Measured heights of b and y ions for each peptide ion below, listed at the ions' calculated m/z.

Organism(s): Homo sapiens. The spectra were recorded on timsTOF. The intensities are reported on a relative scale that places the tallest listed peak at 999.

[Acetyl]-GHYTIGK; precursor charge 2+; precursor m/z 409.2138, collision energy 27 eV
pk 237.0982 476 b2
pk 317.2183 349 y3
pk 400.1616 603 b3
pk 418.2660 751 y4
pk 501.2092 610 b4
pk 581.3293 999 y5
pk 671.3148 322 b6
pk 718.3882 302 y6

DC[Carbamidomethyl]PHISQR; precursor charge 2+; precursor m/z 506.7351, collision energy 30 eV
pk 276.0649 999 b2
pk 390.2096 153 y3
pk 503.2936 486 y4
pk 510.1765 217 b4
pk 640.3525 359 y5
pk 737.4053 258 y6
pk 838.3512 299 b7

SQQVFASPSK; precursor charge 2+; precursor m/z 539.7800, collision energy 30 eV
pk 216.0979 224 b2
pk 234.1448 341 y2
pk 331.1976 859 y3
pk 344.1565 588 b3
pk 418.2296 368 y4
pk 443.2249 250 b4
pk 489.2667 461 y5
pk 590.2933 210 b5
pk 636.3351 999 y6
pk 661.3304 144 b6
pk 735.4036 681 y7
pk 748.3624 184 b7
pk 845.4152 207 b8
pk 863.4622 601 y8
pk 932.4472 167 b9

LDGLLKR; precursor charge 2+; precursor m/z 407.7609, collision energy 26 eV
pk 286.1397 144 b3
pk 303.2139 240 y2
pk 399.2238 175 b4
pk 416.2980 796 y3
pk 529.3820 999 y4
pk 640.4028 319 b6
pk 701.4304 362 y6

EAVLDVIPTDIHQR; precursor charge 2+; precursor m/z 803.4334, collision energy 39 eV
pk 300.1554 330 b3
pk 303.1775 302 y2
pk 413.2395 135 b4
pk 440.2365 571 y3
pk 528.2664 347 b5
pk 553.3205 453 y4
pk 627.3348 408 b6
pk 740.4189 444 b7
pk 769.3951 122 y6
pk 866.4479 999 y7
pk 979.5320 339 y8
pk 1078.6003 469 y9
pk 1193.6273 355 y10
pk 1306.7114 188 y11

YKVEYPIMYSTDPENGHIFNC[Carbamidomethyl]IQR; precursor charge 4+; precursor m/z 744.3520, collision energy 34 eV
pk 390.7000 620 b6++
pk 447.2420 654 b7++
pk 475.7475 370 y7++
pk 512.7623 483 b8++
pk 520.2766 221 b4
pk 572.7877 262 y9++
pk 576.2922 366 y4
pk 594.2939 645 b9++
pk 629.8091 370 y10++
pk 683.3399 275 b5
pk 690.3351 200 y5
pk 742.8568 782 y12++
pk 745.8472 633 b12++
pk 780.3926 266 b6
pk 794.3736 333 b13++
pk 800.3702 275 y13++
pk 837.4036 479 y6
pk 850.8941 287 y14++
pk 893.4767 362 b7
pk 894.4101 999 y15++
pk 975.9418 537 y16++
pk 1012.9565 549 b17++
pk 1024.5172 175 b8
pk 1041.4620 579 y17++
pk 1087.5465 225 y8
pk 1098.0040 420 y18++
pk 1187.5806 237 b9
pk 1274.6125 391 b10
pk 1490.6873 279 b12

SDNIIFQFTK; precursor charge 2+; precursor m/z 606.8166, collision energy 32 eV
pk 248.1605 784 y2
pk 317.1092 444 b3
pk 395.2289 385 y3
pk 430.1932 977 b4
pk 523.2875 385 y4
pk 670.3559 614 y5
pk 783.4399 999 y6
pk 896.5240 644 y7
pk 965.4727 185 b8
pk 1010.5670 229 y8

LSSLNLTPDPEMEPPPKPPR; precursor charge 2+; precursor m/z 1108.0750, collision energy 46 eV
pk 369.2245 732 y3
pk 729.4141 999 b7
pk 788.4777 957 y7
pk 1048.5608 619 y9
pk 1274.6561 464 y11
pk 1486.7358 492 y13
pk 1587.7836 464 y14

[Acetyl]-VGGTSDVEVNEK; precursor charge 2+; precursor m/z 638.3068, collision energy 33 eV
pk 357.1768 999 b4
pk 390.1983 999 y3
pk 489.2667 313 y4
pk 559.2358 382 b6
pk 618.3093 524 y5
pk 658.3043 367 b7
pk 717.3777 397 y6
pk 787.3469 245 b8
pk 832.4047 441 y7
pk 919.4367 573 y8
pk 1020.4844 255 y9
pk 1077.5059 426 y10
pk 1129.5007 343 b11
pk 1134.5273 215 y11

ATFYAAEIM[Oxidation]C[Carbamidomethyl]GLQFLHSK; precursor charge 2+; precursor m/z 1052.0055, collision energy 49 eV
pk 371.2037 679 y3
pk 483.2238 584 b4
pk 484.2878 236 y4
pk 554.2609 726 b5
pk 625.2980 886 b6
pk 631.3562 999 y5
pk 754.3406 264 b7
pk 759.4148 556 y6
pk 867.4247 528 b8
pk 872.4988 735 y7
pk 929.5203 396 y8
pk 1014.4601 707 b9
pk 1089.5510 933 y9
pk 1231.5122 292 b11
pk 1236.5864 556 y10
pk 1478.7130 264 y12
pk 1549.7501 726 y13

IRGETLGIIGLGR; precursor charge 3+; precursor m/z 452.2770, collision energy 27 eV
pk 270.1924 266 b2
pk 345.2245 215 y3
pk 364.2085 314 b7++
pk 402.2459 682 y4
pk 456.2565 106 b4
pk 515.3300 999 y5
pk 557.3042 493 b5
pk 628.4141 150 y6
pk 670.3882 123 b6
pk 685.4355 177 y7
pk 727.4097 709 b7
pk 840.4938 435 b8
pk 953.5778 77 b9
pk 1010.5993 111 b10

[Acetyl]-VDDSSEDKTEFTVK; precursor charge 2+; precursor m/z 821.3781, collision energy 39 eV
pk 347.2289 722 y3
pk 372.1401 645 b3
pk 459.1722 607 b4
pk 494.2973 692 y4
pk 623.3399 400 y5
pk 724.3876 776 y6
pk 790.2737 999 b7
pk 852.4825 522 y7
pk 967.5095 638 y8
pk 1019.4164 423 b9
pk 1096.5521 553 y9
pk 1295.5273 522 b11
pk 1385.6431 300 y12
pk 1396.5751 461 b12

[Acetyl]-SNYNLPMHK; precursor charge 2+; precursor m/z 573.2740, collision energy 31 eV
pk 244.0928 664 b2
pk 284.1717 583 y2
pk 407.1561 416 b3
pk 415.2122 279 y3
pk 512.2650 999 y4
pk 521.1990 794 b4
pk 625.3490 720 y5
pk 634.2831 310 b5
pk 739.3920 739 y6
pk 862.3763 304 b7
pk 902.4553 323 y7